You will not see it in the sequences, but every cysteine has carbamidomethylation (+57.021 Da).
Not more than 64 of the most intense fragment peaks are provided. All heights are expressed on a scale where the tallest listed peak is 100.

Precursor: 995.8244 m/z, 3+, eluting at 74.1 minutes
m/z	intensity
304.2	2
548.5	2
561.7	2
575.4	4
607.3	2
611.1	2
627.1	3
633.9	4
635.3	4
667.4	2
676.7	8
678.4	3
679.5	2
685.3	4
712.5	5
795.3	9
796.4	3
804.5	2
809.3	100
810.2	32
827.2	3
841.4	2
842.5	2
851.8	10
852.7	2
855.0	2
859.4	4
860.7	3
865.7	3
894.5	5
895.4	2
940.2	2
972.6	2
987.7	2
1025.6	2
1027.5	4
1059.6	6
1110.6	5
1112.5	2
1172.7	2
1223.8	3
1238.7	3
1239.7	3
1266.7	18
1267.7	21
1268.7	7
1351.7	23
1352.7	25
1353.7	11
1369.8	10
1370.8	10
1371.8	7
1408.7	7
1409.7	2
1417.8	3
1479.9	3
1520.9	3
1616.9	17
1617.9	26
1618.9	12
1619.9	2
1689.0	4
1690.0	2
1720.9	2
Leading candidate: AHEATWVVMSGSLPPGVPAAWYAAMTER
Assignment confidence: 90%
Modifications: none | Calculated monoisotopic mass: 2984.4313 Da | Error: +6.7 ppm | Cleavages seen: 10 of 27 | Source protein: 1-phosphofructokinase (L860_08820, A0A9X5R0Q5) | Organism: Cutibacterium granulosum | Measured neutral mass: 2984.451 Da | Residues whose order the peaks leave open: A1-V7, G11-S12, P14-V17, P18-A20, Y22-A23, A24-R28
Ions assigned: 607.3 y5; 633.9 y11^2+; 685.3 b13^2+; 795.3 b7; 796.4 b7 isotope; 809.3 y15^2+; 841.4 y7; 851.8 b17-H2O^2+; 860.7 b17^2+; 865.7 y16^2+; 894.5 b8; 895.4 b8 isotope; 1025.6 b9; 1027.5 y8; 1112.5 b10; 1266.7 y11; 1351.7 b13-H2O; 1352.7 b13-NH3; 1353.7 b13-NH3 isotope; 1369.8 b13; 1370.8 b13 isotope; 1616.9 y15

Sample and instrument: Origin (species): Cutibacterium granulosum DSM 20700. Digest: trypsin. Fragment spectra were generated by CID and measured on Orbitrap Fusion Lumos. Fragment masses are of low resolution, good to about 0.5 m/z.